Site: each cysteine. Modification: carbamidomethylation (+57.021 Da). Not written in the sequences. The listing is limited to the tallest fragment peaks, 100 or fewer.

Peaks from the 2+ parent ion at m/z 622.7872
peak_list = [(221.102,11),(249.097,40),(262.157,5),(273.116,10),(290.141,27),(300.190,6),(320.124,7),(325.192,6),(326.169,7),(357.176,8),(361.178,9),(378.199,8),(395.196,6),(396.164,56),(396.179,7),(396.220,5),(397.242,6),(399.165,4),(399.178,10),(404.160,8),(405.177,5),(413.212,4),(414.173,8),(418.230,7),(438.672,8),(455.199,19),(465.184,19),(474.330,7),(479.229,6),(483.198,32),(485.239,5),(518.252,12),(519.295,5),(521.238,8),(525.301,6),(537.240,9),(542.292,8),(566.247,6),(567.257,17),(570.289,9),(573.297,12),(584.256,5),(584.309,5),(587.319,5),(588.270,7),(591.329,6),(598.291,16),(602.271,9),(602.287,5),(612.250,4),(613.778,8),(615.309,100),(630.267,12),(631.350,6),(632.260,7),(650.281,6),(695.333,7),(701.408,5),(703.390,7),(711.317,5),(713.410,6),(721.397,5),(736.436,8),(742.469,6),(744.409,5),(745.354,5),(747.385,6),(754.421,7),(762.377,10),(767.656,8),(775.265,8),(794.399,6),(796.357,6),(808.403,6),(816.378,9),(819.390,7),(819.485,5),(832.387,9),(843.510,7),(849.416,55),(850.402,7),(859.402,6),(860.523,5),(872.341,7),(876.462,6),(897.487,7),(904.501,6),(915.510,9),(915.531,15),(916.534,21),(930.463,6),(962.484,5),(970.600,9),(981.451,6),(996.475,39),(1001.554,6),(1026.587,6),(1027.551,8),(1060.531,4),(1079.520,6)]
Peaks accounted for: 290.14 [y2 +DR], 405.18 [y3 +D], 518.25 [y4 +L], 615.31 [y5 +P], 762.38 [y6 +F], 849.42 [y7 +S], 996.48 [y8 +F], 249.10 [b2 +[Gln->pyro-Glu]-QH], 396.16 [b3 +F], 483.20 [b4 +S], 630.27 [b5 +F], 273.12 [y2-NH3], 598.29 [y5-NH3], 745.35 [y6-NH3], 832.39 [y7-NH3], 465.18 [b4-H2O], 612.25 [b5-H2O], 221.10 [a2], 602.27 [a5], 613.78 [prec-H2O²⁺], 326.17 [internal PLD], 479.23 [internal FSFP]
Potential peptides:
1. [Gln->pyro-Glu]-QHFSFPLDDR (confidence 99%)
PTMs: cyclisation to pyroglutamate on the N-terminus | Molecular formula: C57H77N15O17 | Calculated mass: 1243.5622 Da | Matched intensity: 47% | Protein match: Myb-binding protein 1A (Mybbp1a, Q7TPV4) | Position in protein: 497-506 | Species: Mus musculus | Precursor neutral mass: 1243.560 Da | Residues whose order the peaks leave open: Q1-H2, D9-R10

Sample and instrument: Sample origin: Mus musculus. Conditions of this sample: material: spleen macrophages; health: beta-thalassemia; genotype: Hbbth3/+ (heterozygous beta1/beta2 globin deletion). Proteolysis: trypsin. Instrument = timsTOF Pro 2.